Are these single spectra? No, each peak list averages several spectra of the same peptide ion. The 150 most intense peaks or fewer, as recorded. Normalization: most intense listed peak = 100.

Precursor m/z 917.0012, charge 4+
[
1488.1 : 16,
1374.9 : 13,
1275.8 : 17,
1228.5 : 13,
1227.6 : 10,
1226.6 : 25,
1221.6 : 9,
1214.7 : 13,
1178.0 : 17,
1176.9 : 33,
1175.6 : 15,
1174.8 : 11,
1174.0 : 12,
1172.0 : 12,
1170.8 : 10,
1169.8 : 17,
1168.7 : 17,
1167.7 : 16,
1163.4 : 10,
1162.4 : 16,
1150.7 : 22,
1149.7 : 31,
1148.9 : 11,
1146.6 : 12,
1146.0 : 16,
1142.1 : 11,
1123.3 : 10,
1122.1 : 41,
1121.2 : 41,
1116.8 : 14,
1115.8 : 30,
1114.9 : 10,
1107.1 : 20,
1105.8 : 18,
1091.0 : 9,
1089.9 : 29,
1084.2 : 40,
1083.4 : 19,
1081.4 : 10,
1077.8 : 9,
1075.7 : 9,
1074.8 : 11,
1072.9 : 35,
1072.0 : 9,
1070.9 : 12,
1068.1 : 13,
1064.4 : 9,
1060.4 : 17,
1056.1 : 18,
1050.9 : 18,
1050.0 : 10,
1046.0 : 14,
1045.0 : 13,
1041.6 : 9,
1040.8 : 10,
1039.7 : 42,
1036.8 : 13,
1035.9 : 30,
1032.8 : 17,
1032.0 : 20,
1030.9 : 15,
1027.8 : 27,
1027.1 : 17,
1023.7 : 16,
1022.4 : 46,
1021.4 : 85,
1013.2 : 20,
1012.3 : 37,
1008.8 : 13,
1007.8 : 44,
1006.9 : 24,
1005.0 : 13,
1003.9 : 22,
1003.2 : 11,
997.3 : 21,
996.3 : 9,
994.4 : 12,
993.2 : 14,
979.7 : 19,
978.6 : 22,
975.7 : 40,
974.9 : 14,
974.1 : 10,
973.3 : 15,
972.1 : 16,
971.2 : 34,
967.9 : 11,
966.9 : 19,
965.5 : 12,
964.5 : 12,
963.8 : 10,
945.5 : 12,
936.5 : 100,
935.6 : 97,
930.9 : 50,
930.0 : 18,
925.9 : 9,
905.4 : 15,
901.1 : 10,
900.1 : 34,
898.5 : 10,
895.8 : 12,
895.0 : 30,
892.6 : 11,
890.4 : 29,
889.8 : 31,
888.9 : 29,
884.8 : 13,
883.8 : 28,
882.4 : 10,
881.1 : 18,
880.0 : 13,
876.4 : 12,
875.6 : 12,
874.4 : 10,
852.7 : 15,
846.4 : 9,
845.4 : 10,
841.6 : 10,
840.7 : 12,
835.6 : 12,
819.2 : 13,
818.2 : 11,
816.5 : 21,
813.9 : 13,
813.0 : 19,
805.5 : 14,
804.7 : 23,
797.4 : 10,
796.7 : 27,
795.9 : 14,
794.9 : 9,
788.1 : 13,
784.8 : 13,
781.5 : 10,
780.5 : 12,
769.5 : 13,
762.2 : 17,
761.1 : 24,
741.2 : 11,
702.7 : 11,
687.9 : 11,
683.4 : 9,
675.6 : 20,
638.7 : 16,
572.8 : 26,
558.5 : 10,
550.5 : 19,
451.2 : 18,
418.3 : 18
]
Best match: (itraq8)-IGTAEVESALVLHPQC(cam)AEAAVVGIEHEVK(itraq8)
Posterior probability: 99%
Mods: an iTRAQ 8-plex tag on the N-terminus, carbamidomethylation on C16 and an iTRAQ 8-plex tag on K29
Elemental formula: C147[13C]14H266N42[15N]2O50S
Monoisotopic mass: 3663.9756 Da
From protein: Acetyl-coenzyme A synthetase, chloroplastic/glyoxysomal (ACS, B9DGD6)
Position in protein: 623-651
Residues the ladder does not order: G2-V6, E7-H13, P14-E18, G23-I24, H26-E27
Fragment matches:
- 1021.4: y16++
- 930.9: y23+++
- 1176.9: b20++
- 1115.8: y7
- 816.5: y4
- 550.5: y2
- 1105.8: b18++
- 451.2: y1
- 418.3: b1
- 1275.8: b10 or b22++
- 1116.8: y7 iso1
- 1214.7: y8
- 875.6: b6
- 945.5: y5

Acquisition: Organism: Arabidopsis thaliana. Fragmentation by CID. Fragment masses are of low resolution, good to about 0.5 m/z.